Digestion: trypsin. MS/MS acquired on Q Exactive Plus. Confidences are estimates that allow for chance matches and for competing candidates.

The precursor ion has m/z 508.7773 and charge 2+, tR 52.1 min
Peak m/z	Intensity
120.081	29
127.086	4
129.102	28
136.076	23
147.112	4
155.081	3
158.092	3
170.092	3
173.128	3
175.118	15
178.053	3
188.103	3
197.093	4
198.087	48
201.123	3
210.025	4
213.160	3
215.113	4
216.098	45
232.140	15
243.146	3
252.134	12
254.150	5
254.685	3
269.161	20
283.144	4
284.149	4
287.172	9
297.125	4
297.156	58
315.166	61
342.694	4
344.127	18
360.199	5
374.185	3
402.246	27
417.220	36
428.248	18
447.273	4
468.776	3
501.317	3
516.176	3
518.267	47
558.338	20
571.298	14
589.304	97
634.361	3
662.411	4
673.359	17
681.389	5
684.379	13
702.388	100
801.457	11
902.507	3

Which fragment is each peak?
y1-NH3 (158.092), TV-CO internal (173.128), y1 (175.118), a2 (188.103), b2-H2O (198.087), TV internal (201.123), VL internal (213.160), y2-NH3 (215.113), b2 (216.098), y2 (232.140), a3 (287.172), b3-H2O (297.156), b3 (315.166), y8-H2O(2+) (342.694), y4 (360.199), y5 (417.220), b4 (428.248), y6 (518.267), y7-H2O (571.298), y7 (589.304), y8-H2O (684.379), y8 (702.388), y9 (801.457), y10 (902.507)

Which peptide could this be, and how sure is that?
(carb)-ATVLATGGAGR
Certainty: 0.90
Could also be: nothing close

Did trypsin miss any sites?
None were missed.

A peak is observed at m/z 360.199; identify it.
The signal at m/z 360.199 corresponds to y4, namely the last 4 residues (GAGR), charge 1+.

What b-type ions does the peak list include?
b2, b3 and b4.

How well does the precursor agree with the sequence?
theoretical_mz=508.7778; error=-1.0 ppm.